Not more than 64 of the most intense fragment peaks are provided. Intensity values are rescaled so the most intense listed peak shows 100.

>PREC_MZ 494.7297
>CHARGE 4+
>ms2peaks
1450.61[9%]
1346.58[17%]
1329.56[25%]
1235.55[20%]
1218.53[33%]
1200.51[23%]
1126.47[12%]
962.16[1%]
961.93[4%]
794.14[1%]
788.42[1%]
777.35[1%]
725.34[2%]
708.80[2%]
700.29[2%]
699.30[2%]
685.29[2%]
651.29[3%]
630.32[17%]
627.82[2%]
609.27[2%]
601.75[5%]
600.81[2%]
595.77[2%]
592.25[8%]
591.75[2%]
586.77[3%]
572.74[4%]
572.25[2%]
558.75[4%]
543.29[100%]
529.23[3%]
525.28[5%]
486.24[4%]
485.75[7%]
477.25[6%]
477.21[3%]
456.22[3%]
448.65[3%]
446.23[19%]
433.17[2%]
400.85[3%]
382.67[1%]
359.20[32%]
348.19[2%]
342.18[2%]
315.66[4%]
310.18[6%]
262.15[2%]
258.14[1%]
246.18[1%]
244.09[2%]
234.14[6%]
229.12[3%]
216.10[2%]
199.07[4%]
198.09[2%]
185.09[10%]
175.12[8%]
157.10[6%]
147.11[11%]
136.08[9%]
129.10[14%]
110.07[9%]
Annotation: [(175.12, "y1 +R"), (262.15, "y2 +S"), (359.20, "y3 +P"), (446.23, "y4 +S"), (543.29, "y5 +P"), (630.32, "y6 +S"), (315.66, "y6++"), (216.10, "b2 +QS"), (1218.53, "b13"), (1346.58, "b14 +Q"), (572.25, "b18+++"), (342.18, "y3-NH3"), (525.28, "y5-H2O"), (529.23, "y11-NH3++"), (198.09, "b2-H2O"), (199.07, "b2-NH3"), (572.74, "b12-NH3++"), (1200.51, "b13-H2O"), (1329.56, "b14-NH3"), (708.80, "b15-NH3++"), (157.10, "int(SP-CO)"), (185.09, "int(SP)"), (258.14, "int(SLG)"), (110.07, "immonium H")]
First choice: QSLGHGQHGSGS(fo)GQSPSPSR (20%); or QSLGHGQHGS(fo)GSGQSPSPSR (20%)
Precursor neutral mass: 1974.890 Da

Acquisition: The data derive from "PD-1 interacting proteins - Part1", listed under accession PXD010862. The specimen is from Mus musculus. Sample details: material: CD4+ effector T cells; extract: Strep-Tactin affinity purification of PD-1 complexes. Digestion enzyme: trypsin. Instrument of acquisition: Orbitrap Fusion Lumos. Charge deconvolution was applied to those fragments whose charge was readable.